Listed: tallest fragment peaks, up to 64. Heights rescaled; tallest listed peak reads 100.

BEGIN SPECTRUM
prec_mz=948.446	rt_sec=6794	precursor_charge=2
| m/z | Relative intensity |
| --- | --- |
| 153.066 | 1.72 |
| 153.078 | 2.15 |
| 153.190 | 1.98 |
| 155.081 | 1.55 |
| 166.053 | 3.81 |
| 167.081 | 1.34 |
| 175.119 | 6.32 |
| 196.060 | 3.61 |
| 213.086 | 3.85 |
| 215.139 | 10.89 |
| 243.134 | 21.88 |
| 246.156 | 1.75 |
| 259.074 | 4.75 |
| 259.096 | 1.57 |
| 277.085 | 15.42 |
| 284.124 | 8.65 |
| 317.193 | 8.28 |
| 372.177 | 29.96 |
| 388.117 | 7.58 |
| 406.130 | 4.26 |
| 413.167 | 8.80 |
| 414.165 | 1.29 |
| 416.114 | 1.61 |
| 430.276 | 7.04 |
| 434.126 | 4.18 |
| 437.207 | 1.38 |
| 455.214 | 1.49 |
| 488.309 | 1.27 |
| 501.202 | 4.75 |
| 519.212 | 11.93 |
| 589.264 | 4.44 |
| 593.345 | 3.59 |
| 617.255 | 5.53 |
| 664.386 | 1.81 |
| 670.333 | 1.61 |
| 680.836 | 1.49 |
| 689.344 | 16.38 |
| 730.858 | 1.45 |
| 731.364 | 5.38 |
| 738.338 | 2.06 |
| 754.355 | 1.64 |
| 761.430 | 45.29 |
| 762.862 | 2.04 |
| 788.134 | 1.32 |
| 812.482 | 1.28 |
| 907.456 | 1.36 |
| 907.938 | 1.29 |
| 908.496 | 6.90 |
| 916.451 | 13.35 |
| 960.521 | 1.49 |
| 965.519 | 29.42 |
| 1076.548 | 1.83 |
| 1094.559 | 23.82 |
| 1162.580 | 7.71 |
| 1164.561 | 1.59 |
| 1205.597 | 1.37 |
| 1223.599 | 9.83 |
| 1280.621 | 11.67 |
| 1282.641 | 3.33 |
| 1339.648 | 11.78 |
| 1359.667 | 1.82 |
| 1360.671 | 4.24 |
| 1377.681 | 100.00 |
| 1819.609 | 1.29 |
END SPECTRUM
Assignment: LEEMPGEEGYPAYLAAR
Probability correct: 99%
Not ruled out: none in contention
PTMs: none; Chemical formula: C84H126N20O28S; Explained intensity: 30%; Backbone bonds with an ion: 8 of 16; Protein: A-type ATP synthase subunit A (atpA, Q48332); Location: 351-367; Observed mass: 1894.877 Da
Peak annotations: y_1+ (175.12), a_2+ (215.14), b_2+ (243.13), y_2+ (246.16), int(PGE) (284.12), y_3+ (317.19), b_3+ (372.18), int(PGEE) (413.17), y_4+ (430.28), y_5+ (593.35), y_14-NH3++ (754.36), y_7+ (761.43), y_14++ (762.86)

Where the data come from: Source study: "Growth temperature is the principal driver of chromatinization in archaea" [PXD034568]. Sample details: organism: Methanomassiliicoccus luminyensis; strain: DSM 25720; material: cells; extract: whole cell extract; time: 10 days growth. Peptides were produced with trypsin as the protease. The instrument in this experiment was Q Exactive; ions were fragmented by HCD.